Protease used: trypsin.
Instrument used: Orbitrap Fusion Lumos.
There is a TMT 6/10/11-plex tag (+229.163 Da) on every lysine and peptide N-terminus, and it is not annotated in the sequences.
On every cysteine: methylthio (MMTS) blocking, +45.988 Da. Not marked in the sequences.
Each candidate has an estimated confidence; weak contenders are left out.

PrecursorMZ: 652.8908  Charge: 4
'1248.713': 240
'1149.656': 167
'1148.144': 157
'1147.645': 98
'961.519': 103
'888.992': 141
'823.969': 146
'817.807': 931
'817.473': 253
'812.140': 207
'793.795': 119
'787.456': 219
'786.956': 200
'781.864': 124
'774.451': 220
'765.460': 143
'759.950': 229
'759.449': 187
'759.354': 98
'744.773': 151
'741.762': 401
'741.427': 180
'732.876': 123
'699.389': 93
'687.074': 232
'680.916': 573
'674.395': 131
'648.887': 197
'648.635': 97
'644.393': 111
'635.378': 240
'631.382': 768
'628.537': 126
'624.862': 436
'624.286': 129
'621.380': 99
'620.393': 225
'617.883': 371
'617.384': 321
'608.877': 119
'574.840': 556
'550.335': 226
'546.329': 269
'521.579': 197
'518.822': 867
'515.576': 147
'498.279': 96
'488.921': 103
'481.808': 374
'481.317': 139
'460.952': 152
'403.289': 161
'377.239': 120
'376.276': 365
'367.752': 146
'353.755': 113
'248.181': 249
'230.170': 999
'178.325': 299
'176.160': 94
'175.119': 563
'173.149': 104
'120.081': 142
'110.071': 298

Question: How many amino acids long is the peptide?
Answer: Residue count: 16.

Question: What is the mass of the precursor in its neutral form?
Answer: Evaluating 4 × (m/z − 1.00728) gives 2607.534 Da.

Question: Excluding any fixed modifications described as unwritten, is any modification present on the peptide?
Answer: No reportable modification.

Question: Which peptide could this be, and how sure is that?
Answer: FKVEEGIVPDKEYVLR
Est. probability: 99%

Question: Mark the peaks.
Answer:
120.081  immonium F
175.119  y1
230.170  tag ion
367.752  b2++
377.239  b1
481.808  b4++
518.822  y6++
546.329  b5++
550.335  y4
574.840  b6++
624.862  y8++
631.382  b7++
648.635  prec-NH3++++
648.887  prec-NH3++++ 13C
674.395  y9++
680.916  b8++
687.074  b12+++
699.389  int PDKE
741.427  b13+++
741.762  b13+++ 13C
744.773  y15+++
759.449  y11++
759.950  y11++ 13C
774.451  b14+++
786.956  b10++
787.456  b10++ 13C
812.140  b15+++
823.969  y12++
961.519  int PDKEYV
1248.713  y8

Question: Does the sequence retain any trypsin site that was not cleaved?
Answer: 2: after K2 and K11.

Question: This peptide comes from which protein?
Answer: Titin (Ttn, A2ASS6), residues 16133 to 16148.

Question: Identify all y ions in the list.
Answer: y1, y4, y6, y8, y9, y11, y12 and y15.